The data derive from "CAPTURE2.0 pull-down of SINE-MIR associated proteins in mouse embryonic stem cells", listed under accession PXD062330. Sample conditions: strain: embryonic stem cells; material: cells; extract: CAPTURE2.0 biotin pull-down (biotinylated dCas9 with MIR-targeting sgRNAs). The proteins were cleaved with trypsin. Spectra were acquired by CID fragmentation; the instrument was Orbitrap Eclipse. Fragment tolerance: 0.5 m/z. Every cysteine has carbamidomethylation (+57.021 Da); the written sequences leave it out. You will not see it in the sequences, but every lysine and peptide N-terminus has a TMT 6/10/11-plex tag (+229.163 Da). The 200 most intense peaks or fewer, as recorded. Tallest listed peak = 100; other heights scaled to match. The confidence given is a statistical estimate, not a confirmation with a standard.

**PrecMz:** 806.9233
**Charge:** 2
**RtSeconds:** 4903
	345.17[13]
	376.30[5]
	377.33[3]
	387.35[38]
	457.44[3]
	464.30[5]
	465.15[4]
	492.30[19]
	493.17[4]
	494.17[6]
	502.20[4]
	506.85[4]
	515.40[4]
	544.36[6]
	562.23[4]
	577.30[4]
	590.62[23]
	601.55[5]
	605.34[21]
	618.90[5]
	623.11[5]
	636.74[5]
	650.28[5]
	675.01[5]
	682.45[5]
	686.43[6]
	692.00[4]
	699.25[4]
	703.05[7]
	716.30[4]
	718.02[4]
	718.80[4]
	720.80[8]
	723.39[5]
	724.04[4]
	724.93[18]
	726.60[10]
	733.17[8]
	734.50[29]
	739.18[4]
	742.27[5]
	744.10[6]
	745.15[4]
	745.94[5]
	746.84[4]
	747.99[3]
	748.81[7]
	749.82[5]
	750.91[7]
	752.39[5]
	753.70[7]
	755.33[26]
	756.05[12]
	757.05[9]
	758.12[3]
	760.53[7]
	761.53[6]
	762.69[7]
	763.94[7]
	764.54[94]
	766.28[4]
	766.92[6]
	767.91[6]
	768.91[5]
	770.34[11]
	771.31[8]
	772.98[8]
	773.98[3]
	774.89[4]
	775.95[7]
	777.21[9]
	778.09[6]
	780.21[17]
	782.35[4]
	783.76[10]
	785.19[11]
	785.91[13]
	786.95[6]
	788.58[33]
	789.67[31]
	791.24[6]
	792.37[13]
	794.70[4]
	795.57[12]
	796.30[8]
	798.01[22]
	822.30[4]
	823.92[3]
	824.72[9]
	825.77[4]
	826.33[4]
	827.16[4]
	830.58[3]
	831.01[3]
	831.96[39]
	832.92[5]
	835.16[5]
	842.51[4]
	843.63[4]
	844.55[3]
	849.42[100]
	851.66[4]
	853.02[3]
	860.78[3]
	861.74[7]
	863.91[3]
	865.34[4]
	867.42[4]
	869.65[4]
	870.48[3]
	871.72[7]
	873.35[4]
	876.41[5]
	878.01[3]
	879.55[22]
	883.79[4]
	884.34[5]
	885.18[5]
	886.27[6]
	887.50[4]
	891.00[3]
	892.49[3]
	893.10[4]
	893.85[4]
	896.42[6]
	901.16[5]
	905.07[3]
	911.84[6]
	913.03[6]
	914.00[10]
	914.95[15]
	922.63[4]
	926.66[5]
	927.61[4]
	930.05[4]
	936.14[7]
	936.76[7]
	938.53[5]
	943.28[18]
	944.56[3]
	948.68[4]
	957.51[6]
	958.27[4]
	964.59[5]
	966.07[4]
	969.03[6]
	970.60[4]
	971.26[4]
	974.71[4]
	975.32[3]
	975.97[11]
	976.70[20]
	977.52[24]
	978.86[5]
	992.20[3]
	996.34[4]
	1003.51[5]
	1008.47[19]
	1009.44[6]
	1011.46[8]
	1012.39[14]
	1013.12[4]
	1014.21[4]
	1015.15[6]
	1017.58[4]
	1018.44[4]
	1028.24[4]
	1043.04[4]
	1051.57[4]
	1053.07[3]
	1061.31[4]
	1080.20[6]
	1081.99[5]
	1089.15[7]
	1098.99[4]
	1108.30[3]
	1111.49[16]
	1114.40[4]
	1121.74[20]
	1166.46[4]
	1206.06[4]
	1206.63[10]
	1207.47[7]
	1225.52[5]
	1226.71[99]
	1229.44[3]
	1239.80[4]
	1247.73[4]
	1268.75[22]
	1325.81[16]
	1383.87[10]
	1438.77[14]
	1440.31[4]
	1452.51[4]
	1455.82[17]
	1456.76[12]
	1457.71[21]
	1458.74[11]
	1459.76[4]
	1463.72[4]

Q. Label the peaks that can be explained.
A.
387.35: y3+ +VLR
764.54: y6+ +YVD
879.55: y7+ +D
1008.47: y8+ +E
1121.74: y9+ +I
1268.75: y10+ +F
345.17: b1+ +D
492.30: b2+ +F
605.34: b3+ +I
734.50: b4+ +E
849.42: b5+ +D
1111.49: b7+ +YV
1226.71: b8+ +D
1325.81: b9+ +V
1438.77: b10+ +L
464.30: a2+
798.01: p-H2O++
493.17: b2+ 13C
1009.44: y8+ 13C

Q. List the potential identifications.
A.
  DFIEDYVDVLR, 99%

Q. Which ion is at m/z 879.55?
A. The peak at m/z 879.55 is the ion y7+, which here means the last 7 residues (DYVDVLR), charge 1+.

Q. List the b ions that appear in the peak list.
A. b1, b2, b3, b4, b5, b7, b8, b9 and b10.

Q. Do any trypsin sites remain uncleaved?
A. No.